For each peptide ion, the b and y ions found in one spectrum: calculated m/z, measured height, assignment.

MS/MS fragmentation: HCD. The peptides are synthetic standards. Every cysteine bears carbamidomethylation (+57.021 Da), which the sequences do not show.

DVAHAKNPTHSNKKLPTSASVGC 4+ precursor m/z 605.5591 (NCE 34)
179.05 100 y(1)
215.10 10 b(2)
236.07 80 y(2)
286.14 4 b(3)
335.14 3 y(3)
423.20 10 b(4)
467.74 3 b(9)(2+)
494.24 7 b(5)
536.27 6 b(10)(2+)
579.79 2 b(11)(2+)
614.00 2 b(17)(3+)
622.33 4 b(6)
631.33 1 y(12)(2+)
643.01 2 b(18)(3+)
666.35 1 y(19)(3+)
666.69 4 b(19)(3+)
695.70 13 b(20)(3+)
700.86 1 b(13)(2+)
728.72 3 b(21)(3+)
736.37 4 b(7)
747.73 2 b(22)(3+)
821.44 2 b(15)(2+)

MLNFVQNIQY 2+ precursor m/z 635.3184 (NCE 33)
182.08 100 y(1)
245.13 25 b(2)
310.14 29 y(2)
359.17 56 b(3)
506.24 43 b(4)
605.31 32 b(5)
733.37 18 b(6)
847.41 31 b(7)
960.50 19 b(8)

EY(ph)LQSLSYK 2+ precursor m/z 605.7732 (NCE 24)
147.11 12 y(1)
310.18 21 y(2)
373.08 16 b(2)
397.21 76 y(3)
419.74 2 y(7)(2+)
486.16 7 b(3)
510.29 22 y(4)
597.32 100 y(5)
614.22 4 b(4)
725.38 36 y(6)
814.34 2 b(6)
838.47 33 y(7)
1081.50 3 y(8)

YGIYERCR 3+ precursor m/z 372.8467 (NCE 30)
175.12 6 y(1)
221.09 2 b(2)
246.13 8 y(3)(2+)
310.65 2 y(4)(2+)
335.15 2 y(2)
392.18 14 y(5)(2+)
448.72 14 y(6)(2+)
477.23 100 y(7)(2+)
783.36 2 y(5)